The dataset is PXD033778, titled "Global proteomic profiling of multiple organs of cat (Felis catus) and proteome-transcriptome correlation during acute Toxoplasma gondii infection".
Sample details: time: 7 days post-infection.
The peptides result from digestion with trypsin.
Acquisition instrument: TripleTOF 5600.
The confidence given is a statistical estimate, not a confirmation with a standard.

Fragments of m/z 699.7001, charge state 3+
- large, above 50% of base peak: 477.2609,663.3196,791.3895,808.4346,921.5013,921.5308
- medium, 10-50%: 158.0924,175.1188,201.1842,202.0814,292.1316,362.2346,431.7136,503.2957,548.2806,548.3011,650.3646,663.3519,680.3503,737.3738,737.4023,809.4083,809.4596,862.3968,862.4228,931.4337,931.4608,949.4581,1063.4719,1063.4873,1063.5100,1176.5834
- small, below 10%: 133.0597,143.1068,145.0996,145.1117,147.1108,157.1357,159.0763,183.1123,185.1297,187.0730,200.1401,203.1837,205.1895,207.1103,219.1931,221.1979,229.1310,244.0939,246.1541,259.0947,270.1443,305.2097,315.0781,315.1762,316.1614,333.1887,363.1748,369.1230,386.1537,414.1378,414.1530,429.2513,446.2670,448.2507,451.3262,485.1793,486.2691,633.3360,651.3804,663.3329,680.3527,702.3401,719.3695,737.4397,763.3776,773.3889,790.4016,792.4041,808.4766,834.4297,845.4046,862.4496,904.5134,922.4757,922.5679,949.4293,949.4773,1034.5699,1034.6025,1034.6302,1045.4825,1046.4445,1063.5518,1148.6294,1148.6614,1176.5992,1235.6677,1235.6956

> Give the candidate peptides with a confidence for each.
[+304.2054]-GDADQASNILASFGLSAR (prob. 0.99)

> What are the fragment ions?
157.1357 (int. LA-CO) | 158.0924 (y1-NH3) | 159.0763 (int. AS) | 175.1188 (y1) | 185.1297 (int. LA) | 187.0730 (int. DA) | 202.0814 (int. SN) | 229.1310 (y2-NH3) | 244.0939 (int. DQ) | 246.1541 (y2) | 292.1316 (int. SFG) | 315.1762 (y3-H2O) | 316.1614 (y3-NH3) | 333.1887 (y3) | 362.2346 (b1) | 429.2513 (y4-NH3) | 446.2670 (y4) | 477.2609 (b2) | 486.2691 (y5-NH3) | 503.2957 (y5) | 548.3011 (b3) | 633.3360 (y6-NH3) | 650.3646 (y6) | 663.3196 (b4) | 719.3695 (y7-H2O) | 737.4023 (y7) | 791.3895 (b5) | 808.4346 (y8) | 834.4297 (a6) | 845.4046 (b6-NH3) | 862.4228 (b6) | 921.5013 (y9) | 931.4337 (b7-H2O) | 949.4581 (b7) | 1034.6025 (y10) | 1045.4825 (b8-H2O) | 1063.4873 (b8) | 1148.6294 (y11) | 1176.5834 (b9) | 1235.6677 (y12)

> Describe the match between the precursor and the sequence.
Theory gives m/z 699.7008; the error is then -1.0 ppm.